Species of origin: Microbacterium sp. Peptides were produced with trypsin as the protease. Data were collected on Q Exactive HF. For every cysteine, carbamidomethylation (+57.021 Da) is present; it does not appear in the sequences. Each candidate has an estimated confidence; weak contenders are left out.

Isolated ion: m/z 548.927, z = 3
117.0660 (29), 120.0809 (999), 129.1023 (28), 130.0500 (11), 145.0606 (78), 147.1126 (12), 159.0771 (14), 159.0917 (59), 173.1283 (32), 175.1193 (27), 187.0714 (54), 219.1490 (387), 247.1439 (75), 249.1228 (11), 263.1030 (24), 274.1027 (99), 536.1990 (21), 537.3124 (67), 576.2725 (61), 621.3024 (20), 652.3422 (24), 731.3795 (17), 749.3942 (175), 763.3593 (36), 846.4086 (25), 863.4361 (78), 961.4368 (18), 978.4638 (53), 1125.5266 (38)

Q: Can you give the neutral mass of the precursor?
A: The m/z less the proton mass (1.00728), all multiplied by 3, is 1643.759 Da.

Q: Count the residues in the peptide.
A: A total of 14 residues.

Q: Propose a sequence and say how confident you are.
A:
1. FVSGEFDNPDSFRK	0.99

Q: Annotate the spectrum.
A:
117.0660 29 internal SG-CO
120.0809 999 immonium F
129.1023 28 y1-H2O
130.0500 11 ?
145.0606 78 internal SG
147.1126 12 y1
159.0771 14 internal GE-CO
159.0917 59 ?
173.1283 32 ?
175.1193 27 ?
187.0714 54 internal GE
219.1490 387 a2
247.1439 75 b2
249.1228 11 ?
263.1030 24 internal FD
274.1027 99 internal SGE
536.1990 21 ?
537.3124 67 y4
576.2725 61 ?
621.3024 20 ?
652.3422 24 y5
731.3795 17 y6-H2O
749.3942 175 y6
763.3593 36 ?
846.4086 25 y7-NH3
863.4361 78 y7
961.4368 18 y8-NH3
978.4638 53 y8
1125.5266 38 y9

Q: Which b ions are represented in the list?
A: b2.